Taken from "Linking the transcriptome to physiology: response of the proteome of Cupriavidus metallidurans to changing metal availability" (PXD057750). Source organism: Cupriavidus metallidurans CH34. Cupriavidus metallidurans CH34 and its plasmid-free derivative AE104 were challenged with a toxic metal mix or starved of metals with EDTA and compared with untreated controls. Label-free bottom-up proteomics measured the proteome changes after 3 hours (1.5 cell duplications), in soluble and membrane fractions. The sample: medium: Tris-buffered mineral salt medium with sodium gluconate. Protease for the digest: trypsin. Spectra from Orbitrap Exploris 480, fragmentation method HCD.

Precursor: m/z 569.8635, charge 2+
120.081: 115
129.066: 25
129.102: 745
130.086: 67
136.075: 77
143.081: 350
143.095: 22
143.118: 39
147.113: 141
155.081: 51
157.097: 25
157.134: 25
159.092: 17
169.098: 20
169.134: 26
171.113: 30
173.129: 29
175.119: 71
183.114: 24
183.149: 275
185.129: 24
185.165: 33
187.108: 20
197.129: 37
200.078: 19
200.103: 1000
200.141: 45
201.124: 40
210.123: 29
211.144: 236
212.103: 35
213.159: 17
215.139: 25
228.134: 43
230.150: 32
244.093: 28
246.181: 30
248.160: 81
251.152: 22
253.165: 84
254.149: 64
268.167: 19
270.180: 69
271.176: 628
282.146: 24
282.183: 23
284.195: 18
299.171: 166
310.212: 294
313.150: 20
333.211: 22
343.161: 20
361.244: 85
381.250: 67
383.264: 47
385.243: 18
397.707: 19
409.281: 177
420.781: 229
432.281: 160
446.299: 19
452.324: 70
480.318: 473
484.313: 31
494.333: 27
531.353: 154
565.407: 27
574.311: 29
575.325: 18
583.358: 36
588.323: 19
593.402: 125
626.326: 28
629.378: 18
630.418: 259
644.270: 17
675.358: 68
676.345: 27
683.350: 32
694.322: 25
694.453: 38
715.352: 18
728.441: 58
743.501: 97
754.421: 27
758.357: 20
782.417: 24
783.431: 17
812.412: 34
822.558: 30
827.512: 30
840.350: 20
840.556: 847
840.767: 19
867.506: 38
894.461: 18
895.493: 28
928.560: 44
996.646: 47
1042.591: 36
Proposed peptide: AAGVPIVVAITK
Certainty: 99%
Other possibilities: none close
Modifications: none; Calculated monoisotopic mass: 1137.7121 Da; Precursor mass error: +0.3 ppm; Explained intensity: 78%; Bonds covered: 10 of 11; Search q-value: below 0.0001; Protein match: Translation initiation factor IF-2 (infB, Q1LLR6); Protein's organism: Cupriavidus metallidurans; Measured neutral mass: 1137.712 Da; Residues whose order the peaks leave open: none
Ions assigned: int(AG) = 129.066 | y1-H2O = 129.102 | y1-NH3 = 130.086 | b2 = 143.081 | int(VA-CO) = 143.118 | y1 = 147.113 | int(GV) = 157.097 | int(AI-CO) = 157.134 | int(VP-CO) = 169.134 | int(VA) = 171.113 | int(PI-CO) = 183.149 | int(AI) = 185.129 | int(IV-CO) = 185.165 | int(VP) = 197.129 | b3 = 200.103 | int(PI) = 211.144 | int(IV) = 213.159 | int(IT) = 215.139 | int(AGV) = 228.134 | y2-H2O = 230.150 | y2 = 248.160 | int(GVP) = 254.149 | int(VVA) = 270.180 | a4 = 271.176 | int(VAI) = 284.195 | b4 = 299.171 | int(VPI) = 310.212 | y3 = 361.244 | int(IVVA) = 383.264 | int(VAIT) = 385.243 | int(VPIV) = 409.281 | y8²⁺ = 420.781 | y4 = 432.281 | int(PIVVA) = 480.318 | y5 = 531.353 | int(PIVVAI) = 593.402 | y6 = 630.418 | y7 = 743.501 | y8 = 840.556 | y10 = 996.646